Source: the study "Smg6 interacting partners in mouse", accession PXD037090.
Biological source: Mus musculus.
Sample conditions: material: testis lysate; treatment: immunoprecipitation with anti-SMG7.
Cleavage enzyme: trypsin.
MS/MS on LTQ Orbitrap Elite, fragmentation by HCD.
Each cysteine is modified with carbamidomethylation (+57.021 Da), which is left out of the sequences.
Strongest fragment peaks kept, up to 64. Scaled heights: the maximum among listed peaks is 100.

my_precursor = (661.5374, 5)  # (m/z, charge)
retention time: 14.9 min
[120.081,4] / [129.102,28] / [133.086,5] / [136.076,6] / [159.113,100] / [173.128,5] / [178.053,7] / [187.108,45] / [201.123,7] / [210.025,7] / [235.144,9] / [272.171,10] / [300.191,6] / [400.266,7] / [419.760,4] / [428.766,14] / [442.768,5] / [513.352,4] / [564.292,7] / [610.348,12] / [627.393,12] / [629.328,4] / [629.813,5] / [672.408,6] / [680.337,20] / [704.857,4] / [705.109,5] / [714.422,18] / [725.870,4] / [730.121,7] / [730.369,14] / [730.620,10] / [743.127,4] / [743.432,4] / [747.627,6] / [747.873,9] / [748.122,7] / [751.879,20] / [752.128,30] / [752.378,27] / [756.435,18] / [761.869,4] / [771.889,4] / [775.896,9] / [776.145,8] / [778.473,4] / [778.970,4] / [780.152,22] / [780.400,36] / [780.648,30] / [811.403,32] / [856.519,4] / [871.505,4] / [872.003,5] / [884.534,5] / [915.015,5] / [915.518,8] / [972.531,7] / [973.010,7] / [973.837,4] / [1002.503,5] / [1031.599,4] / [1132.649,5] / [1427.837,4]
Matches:
* SVLSTGRNPSNSCDSGEKPVVTFKENIKPR (prob. 0.99)
Molecular formula: C139H231N43O48S; Calculated mass: 3302.6677 Da; Precursor error: -5.2 ppm; Cleavages seen: 15 of 29; Protein match: Nonsense-mediated mRNA decay factor SMG7 (Smg7, Q5RJH6); Location: 524-553; Species: Mus musculus; Observed mass: 3302.651 Da
Matched peaks: 120.081 [imm. F]; 159.113 [a2]; 187.108 [b2]; 272.171 [y2]; 300.191 [b3]; 400.266 [y3]; 442.768 [y7++]; 513.352 [y4]; 610.348 [y16+++]; 627.393 [y5]; 672.408 [PVVTFK internal]; 714.422 [y12++]; 756.435 [y6]; 778.473 [y13++]; 778.970 [y13++ iso1]; 871.505 [y15++]; 872.003 [y15++ iso1]; 884.534 [y7]; 915.015 [y16++]; 915.518 [y16++ iso1]; 972.531 [y17++]; 1031.599 [y8]; 1132.649 [y9]; 1427.837 [y12]